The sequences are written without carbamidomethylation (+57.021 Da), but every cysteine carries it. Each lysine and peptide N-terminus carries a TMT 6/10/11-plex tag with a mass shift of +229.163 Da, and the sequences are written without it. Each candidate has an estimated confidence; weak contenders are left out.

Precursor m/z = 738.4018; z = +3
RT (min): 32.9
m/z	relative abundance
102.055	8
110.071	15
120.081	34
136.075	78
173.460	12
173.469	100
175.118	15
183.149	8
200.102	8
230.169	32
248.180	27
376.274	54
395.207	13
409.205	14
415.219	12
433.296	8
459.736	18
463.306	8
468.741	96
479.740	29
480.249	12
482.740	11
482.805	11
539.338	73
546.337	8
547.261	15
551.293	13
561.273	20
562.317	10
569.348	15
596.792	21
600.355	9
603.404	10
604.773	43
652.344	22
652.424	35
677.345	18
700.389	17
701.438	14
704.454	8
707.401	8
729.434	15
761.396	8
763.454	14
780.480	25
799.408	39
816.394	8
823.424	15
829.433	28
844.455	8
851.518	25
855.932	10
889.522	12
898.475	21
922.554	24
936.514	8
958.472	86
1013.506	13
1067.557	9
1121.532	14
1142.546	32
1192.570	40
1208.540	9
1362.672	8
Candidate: EPLMEEYAVAAQIYK - secure
Chemical formula: C96[13C]8H163N19[15N]2O29S
Bonds covered: 12 of 14
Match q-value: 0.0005
Source protein: AMP deaminase (CTHT_0003200, G0RZJ7)
Protein's organism: Chaetomium thermophilum
Observed mass: 2212.184 Da
Residues the ladder does not order: E1-L3
Explained peaks: 102.055 is imm E, 136.075 is imm Y, 230.169 is intact tag, 376.274 is y(1), 539.338 is y(2), 569.348 is b(3), 652.424 is y(3), 700.389 is b(4), 763.454 is y(4)-17, 780.480 is y(4), 829.433 is b(5), 851.518 is y(5), 922.554 is y(6), 958.472 is b(6), 1121.532 is b(7), 1192.570 is b(8), 1362.672 is b(10)

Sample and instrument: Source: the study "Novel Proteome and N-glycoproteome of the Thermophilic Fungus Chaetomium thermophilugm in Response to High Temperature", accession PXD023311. The biological source of the sample is Thermochaetoides thermophila. Peptides were generated by digestion with trypsin. Run on Q Exactive Plus, fragmented with HCD.